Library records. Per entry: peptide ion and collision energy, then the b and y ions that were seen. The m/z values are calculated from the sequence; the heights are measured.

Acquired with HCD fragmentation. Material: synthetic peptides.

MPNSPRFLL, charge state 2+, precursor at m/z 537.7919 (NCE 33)
132.102 / 150 <y1>, 229.101 / 73 <b2>
245.186 / 41 <y2>, 323.208 / 13 <y5^2>
342.168 / 12 <b6^2>, 343.143 / 58 <b3>
415.703 / 22 <b7^2>, 430.175 / 32 <b4>
472.272 / 738 <y8^2>, 548.355 / 28 <y4>
645.408 / 513 <y5>, 683.329 / 26 <b6>
732.440 / 593 <y6>, 846.483 / 999 <y7>
943.536 / 870 <y8>

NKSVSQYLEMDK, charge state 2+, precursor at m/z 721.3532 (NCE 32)
147.113 / 310 <y1>, 243.145 / 390 <b2>
262.140 / 311 <y2>, 330.177 / 319 <b3>
393.180 / 293 <y3>, 429.246 / 96 <b4>
522.223 / 287 <y4>, 635.307 / 213 <y5>
644.336 / 51 <b6>, 664.332 / 201 <y11^2>
798.370 / 219 <y6>, 807.400 / 77 <b7>
920.484 / 37 <b8>, 926.429 / 105 <y7>
1013.461 / 657 <y8>, 1049.526 / 45 <b9>
1112.529 / 438 <y9>, 1180.567 / 36 <b10>
1199.561 / 999 <y10>, 1295.594 / 55 <b11>

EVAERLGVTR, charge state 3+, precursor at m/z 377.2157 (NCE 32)
175.119 / 144 <y1>, 229.118 / 6 <b2>
273.174 / 3 <y5^2>, 276.167 / 66 <y2>
351.224 / 169 <y6^2>, 375.235 / 36 <y3>
415.746 / 244 <y7^2>, 432.257 / 185 <y4>
451.264 / 999 <y8^2>, 500.799 / 56 <y9^2>
545.341 / 116 <y5>